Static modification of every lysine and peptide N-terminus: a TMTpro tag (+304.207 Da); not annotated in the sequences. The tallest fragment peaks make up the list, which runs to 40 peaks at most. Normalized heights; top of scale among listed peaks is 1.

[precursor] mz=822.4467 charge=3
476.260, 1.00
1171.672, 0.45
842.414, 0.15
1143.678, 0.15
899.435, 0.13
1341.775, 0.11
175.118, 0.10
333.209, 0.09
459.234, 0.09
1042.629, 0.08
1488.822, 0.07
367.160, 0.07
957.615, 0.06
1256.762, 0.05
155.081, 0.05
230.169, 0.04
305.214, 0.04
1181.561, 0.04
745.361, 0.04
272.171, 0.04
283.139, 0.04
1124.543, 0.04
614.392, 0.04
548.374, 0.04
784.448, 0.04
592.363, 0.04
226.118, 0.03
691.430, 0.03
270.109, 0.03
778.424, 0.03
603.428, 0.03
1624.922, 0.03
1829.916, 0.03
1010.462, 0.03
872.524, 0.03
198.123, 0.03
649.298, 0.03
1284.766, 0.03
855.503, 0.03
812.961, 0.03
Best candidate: RGLP[Oxidation]GALGEIGPQGPPGDPGFR (40%)
Precursor neutral mass: 2464.318 Da
Annotation:
155.081 → GP internal
175.118 → y1
198.123 → PQ-28 internal
226.118 → PQ internal
270.109 → PGD internal
283.139 → GPQ internal
305.214 → whole tag
367.160 → PPGD internal
459.234 → y4-17
476.260 → y4
603.428 → a3
614.392 → b3-17
745.361 → y7
842.414 → y8
855.503 → b6-17
872.524 → b6
899.435 → y9
1010.462 → y10-17
1042.629 → b8
1124.543 → y11
1143.678 → a9
1171.672 → b9
1181.561 → y12
1256.762 → a10
1284.766 → b10
1341.775 → b11

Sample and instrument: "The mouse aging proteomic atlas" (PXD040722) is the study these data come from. The biological material was derived from Mus musculus. Conditions of this sample: strain: C57BL/6J; genotype: wild type; mixed in run: ages 6, 15, 24 and 30 months. Proteolysis: trypsin. MS/MS acquired on Orbitrap Fusion Lumos.